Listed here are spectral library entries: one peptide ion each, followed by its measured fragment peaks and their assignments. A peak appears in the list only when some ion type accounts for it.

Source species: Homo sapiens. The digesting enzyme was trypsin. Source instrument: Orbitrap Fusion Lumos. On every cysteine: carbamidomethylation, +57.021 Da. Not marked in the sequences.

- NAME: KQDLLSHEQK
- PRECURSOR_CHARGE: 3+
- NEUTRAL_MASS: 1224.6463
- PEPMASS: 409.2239
         m/z    intensità assegnazione
     102.055           44   immonium E
     110.071           36   immonium H
     129.102           61       y1-H2O
     130.086           25       y1-NH3
     147.113           39           y1
     257.160           23           b2
     258.144           29       y2-NH3
     271.140           30         y4^2
     275.171           24           y2
     314.656           45         y5^2
     338.180           15     int. LSH
     354.140           34     int. SHE
     371.200           46         y6^2
     386.202           33       y3-H2O
     404.212           24           y3
     467.224           21    int. LSHE
     482.195           15    int. SHEQ
     540.768           16     y9-NH3^2
     541.271           50           y4
     611.280           10       y5-NH3
     628.303          100           y5
     741.388           51           y6
$$$$
Match probability: 99%